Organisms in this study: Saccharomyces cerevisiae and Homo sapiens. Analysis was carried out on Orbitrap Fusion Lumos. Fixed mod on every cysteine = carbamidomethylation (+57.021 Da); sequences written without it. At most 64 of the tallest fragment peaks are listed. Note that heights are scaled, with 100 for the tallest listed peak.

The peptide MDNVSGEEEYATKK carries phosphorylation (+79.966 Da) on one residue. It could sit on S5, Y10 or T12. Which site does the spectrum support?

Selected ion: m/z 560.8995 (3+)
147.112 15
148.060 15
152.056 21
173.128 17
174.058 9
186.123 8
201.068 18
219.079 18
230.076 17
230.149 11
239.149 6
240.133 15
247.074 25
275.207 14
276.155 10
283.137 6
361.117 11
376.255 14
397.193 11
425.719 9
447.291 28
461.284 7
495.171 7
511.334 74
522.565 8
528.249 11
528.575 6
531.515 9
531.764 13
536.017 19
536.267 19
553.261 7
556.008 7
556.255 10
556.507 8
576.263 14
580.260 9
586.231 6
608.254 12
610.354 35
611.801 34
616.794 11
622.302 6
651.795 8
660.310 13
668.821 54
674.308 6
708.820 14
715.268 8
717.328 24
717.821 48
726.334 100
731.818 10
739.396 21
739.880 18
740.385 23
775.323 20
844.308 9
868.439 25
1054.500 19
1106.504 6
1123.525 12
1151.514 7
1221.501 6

Checked against y5 at 610.354, y6 at 739.396 and y7 at 868.439: S5 fits, no fit for Y10. There is a fit between y4 at 447.291, y5 at 610.354 and y7 at 868.439 and S5, and none between y4 at 447.291, y5 at 610.354 and y7 at 868.439 and T12. With the modification at S5, the peptide reads MDNVS(+79.97)GEEEYATKK.

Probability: 99%
Peak annotations: 726.334 -> y13-H3PO4²⁺, 668.821 -> y12-H3PO4²⁺, 610.354 -> y5, 611.801 -> y11-H3PO4²⁺, 447.291 -> y4, 868.439 -> y7, 247.074 -> b2, 739.396 -> y6, 775.323 -> y13²⁺, 1054.500 -> y9, 219.079 -> a2, 230.076 -> int(DN), 147.112 -> y1, 376.255 -> y3, 275.207 -> y2, 1123.525 -> y10-H3PO4, 361.117 -> b3, 230.149 -> int(TK), 844.308 -> b8-H3PO4, 425.719 -> y7-H2O²⁺, 715.268 -> b7-H3PO4, 1221.501 -> y10, 586.231 -> b6-H3PO4